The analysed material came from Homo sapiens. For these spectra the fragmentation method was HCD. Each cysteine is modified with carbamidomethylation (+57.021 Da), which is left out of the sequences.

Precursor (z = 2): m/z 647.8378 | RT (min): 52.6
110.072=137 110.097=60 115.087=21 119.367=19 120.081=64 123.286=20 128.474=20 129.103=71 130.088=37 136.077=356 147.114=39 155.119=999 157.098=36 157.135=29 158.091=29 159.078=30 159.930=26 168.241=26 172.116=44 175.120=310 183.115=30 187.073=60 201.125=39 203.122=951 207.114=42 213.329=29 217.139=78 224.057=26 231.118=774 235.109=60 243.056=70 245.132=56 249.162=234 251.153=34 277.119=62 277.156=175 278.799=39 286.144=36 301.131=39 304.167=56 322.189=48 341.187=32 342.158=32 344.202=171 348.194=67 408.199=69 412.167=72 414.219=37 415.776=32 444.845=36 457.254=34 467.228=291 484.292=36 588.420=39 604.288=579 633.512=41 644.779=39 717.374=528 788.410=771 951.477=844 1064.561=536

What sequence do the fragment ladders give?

Precursor m/z 647.8378, charge 2+, neutral mass 1293.661 Da.

y ions, from the C-terminus, starting at water plus a proton (19.018):
y1 175.120: +156.102 = R
y2 304.167: +129.047 = E
y3 467.228: +163.061 = Y
y4 604.288: +137.060 = H
y5 717.374: +113.086 = L/I
y6 788.410: +71.036 = A
y7 951.477: +163.067 = Y
y8 1064.561: +113.084 = L/I
Going from the last y ion to the whole peptide (MH+): 230.11 = perhaps E + T, or M + V (order unknown)

The b series is read from the N-terminus and starts from a proton (1.007):
b2 231.118: +230.111 = perhaps M + V (order unknown)
b3 344.202: +113.084 = L/I

Combined: <gap 230.111>LYALHYER. These steps give only the mass of each gap. L stands for leucine or isoleucine, which have the same mass.

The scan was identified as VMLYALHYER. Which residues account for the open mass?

VM accounts for the 230.111 gap (calc. 230.109).
Whole peptide: calculated 1293.654 Da, measured 1293.661.

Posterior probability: 0.99
Fragment annotation:
| m/z | ion |
|---|---|
| 203.122 | a2 |
| 951.477 | y7 |
| 231.118 | b2 |
| 788.410 | y6 |
| 604.288 | y4 |
| 1064.561 | y8 |
| 717.374 | y5 |
| 136.077 | imm Y |
| 175.120 | y1 |
| 467.228 | y3 |
| 249.162 | internal LY-CO |
| 277.156 | internal LY |
| 344.202 | b3 |
| 110.072 | imm H |
| 217.139 | internal ML-CO |
| 408.199 | internal MLY |
| 348.194 | internal LYA |
| 235.109 | internal YA |
| 304.167 | y2 |
| 245.132 | internal ML |
| 322.189 | internal ALH |
| 207.114 | internal YA-CO |
| 301.131 | internal HY |
| 414.219 | internal LHY |
| 251.153 | internal LH |
| 158.091 | y1-NH3 |